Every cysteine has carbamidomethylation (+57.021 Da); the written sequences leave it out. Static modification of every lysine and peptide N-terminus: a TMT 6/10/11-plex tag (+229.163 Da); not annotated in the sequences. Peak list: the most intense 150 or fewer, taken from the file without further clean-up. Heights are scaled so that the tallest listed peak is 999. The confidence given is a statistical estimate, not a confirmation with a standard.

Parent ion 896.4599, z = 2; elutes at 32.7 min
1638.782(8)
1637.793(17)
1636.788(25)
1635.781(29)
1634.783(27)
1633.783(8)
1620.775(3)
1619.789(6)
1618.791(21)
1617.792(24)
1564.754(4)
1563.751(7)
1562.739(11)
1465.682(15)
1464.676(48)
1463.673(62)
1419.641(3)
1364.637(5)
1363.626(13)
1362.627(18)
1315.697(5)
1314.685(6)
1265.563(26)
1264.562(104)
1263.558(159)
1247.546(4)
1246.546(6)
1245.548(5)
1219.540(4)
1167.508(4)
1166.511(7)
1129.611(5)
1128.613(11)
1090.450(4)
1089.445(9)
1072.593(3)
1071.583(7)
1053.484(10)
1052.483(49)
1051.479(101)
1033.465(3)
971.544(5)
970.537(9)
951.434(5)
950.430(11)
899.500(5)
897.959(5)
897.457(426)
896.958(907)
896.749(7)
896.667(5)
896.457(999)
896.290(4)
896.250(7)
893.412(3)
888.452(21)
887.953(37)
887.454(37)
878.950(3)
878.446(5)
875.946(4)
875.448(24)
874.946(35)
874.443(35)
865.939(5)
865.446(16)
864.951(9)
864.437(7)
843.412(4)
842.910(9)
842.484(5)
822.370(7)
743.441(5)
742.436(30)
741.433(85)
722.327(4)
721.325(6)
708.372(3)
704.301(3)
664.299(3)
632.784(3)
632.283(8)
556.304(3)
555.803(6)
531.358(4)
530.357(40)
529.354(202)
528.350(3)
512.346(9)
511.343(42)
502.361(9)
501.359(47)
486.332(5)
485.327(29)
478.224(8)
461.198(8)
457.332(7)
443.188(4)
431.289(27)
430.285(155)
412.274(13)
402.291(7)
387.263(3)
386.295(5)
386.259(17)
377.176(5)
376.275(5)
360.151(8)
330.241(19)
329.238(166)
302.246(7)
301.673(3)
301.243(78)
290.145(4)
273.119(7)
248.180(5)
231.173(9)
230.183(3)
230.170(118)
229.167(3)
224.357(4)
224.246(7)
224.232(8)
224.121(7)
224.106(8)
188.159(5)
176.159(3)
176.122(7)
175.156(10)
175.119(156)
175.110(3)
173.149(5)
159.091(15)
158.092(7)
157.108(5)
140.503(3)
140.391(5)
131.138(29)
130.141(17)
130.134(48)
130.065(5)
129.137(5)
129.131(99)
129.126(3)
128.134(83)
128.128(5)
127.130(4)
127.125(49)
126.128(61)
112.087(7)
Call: VTVPDTGATGWTSDR
How sure: high
Alternative assignments: none in contention
Modifications: only the fixed ones
Molecular formula: C74[13C]4H123N20[15N]O27
Calculated monoisotopic mass: 1790.9002 Da
Intensity explained: 91%
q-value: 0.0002
Source protein: SH3 domain-containing protein (DQK91_12075, A0A6P1ZGY9)
Stretches of unproven order: none
Ion assignments: imm. R-NH3 = 112.09; reporter ion = 126.13; reporter ion = 127.13; reporter ion = 127.13; reporter ion = 128.13; reporter ion = 128.13; reporter ion = 129.13; reporter ion = 129.13; reporter ion = 129.14; reporter ion = 130.13; reporter ion = 130.14; reporter ion = 131.14; y1-H2O+ = 157.11; y1-NH3+ = 158.09; imm. W = 159.09; y1+ = 175.12; y1+ iso1 = 176.12; tag ion = 230.17; tag ion iso1 = 231.17; y2-NH3+ = 273.12; y2+ = 290.15; a1+ = 301.24; a1+ iso1 = 302.25; b1+ = 329.24; b1+ iso1 = 330.24; y3-NH3+ = 360.15; y3+ = 377.18; a2+ = 402.29; b2-H2O+ = 412.27; b2+ = 430.29; b2+ iso1 = 431.29; y4-NH3+ = 461.20; y4+ = 478.22; a3+ = 501.36; a3+ iso1 = 502.36; b3-H2O+ = 511.34; b3-H2O+ iso1 = 512.35; b3+ = 529.35; b3+ iso1 = 530.36; b3+ iso2 = 531.36; y12++ = 632.28; y12++ iso1 = 632.78; y5+ = 664.30; y6-NH3+ = 704.30; y6+ = 721.33; y6+ iso1 = 722.33; b5+ = 741.43; b5+ iso1 = 742.44; b5+ iso2 = 743.44; y7+ = 822.37; b6+ = 842.48; prec-H2O++ = 887.45; prec-H2O++ iso1 = 887.95; prec-H2O++ iso2 = 888.45; y8+ = 893.41; prec++ = 896.46; prec++ iso1 = 896.96; prec++ iso2 = 897.46; prec++ iso3 = 897.96; b7+ = 899.50; y9+ = 950.43; y9+ iso1 = 951.43; b8+ = 970.54; b8+ iso1 = 971.54; y10-H2O+ = 1033.47; y10+ = 1051.48; y10+ iso1 = 1052.48; y10+ iso2 = 1053.48; b9+ = 1071.58; b9+ iso1 = 1072.59; b10+ = 1128.61; b10+ iso1 = 1129.61; y11+ = 1166.51; y11+ iso1 = 1167.51; y12-H2O+ = 1245.55; y12-H2O+ iso1 = 1246.55; y12-H2O+ iso2 = 1247.55; y12+ = 1263.56; y12+ iso1 = 1264.56; y12+ iso2 = 1265.56; b11+ = 1314.69; b11+ iso1 = 1315.70; y13+ = 1362.63; y13+ iso1 = 1363.63; y13+ iso2 = 1364.64; y14+ = 1463.67; y14+ iso1 = 1464.68; y14+ iso2 = 1465.68; b14+ = 1617.79; b14+ iso1 = 1618.79; b14+ iso2 = 1619.79

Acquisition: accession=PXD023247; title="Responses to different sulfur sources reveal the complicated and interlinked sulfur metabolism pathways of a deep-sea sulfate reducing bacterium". The sample originates from Oceanidesulfovibrio marinus. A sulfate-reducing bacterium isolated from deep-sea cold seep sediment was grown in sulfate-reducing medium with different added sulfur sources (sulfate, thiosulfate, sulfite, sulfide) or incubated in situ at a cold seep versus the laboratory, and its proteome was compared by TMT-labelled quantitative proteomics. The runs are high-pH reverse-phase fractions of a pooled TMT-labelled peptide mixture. Experimental condition: run type: fraction series; strain: CS1; material: cells. The digesting enzyme was trypsin. Instrument: Q Exactive Plus, HCD.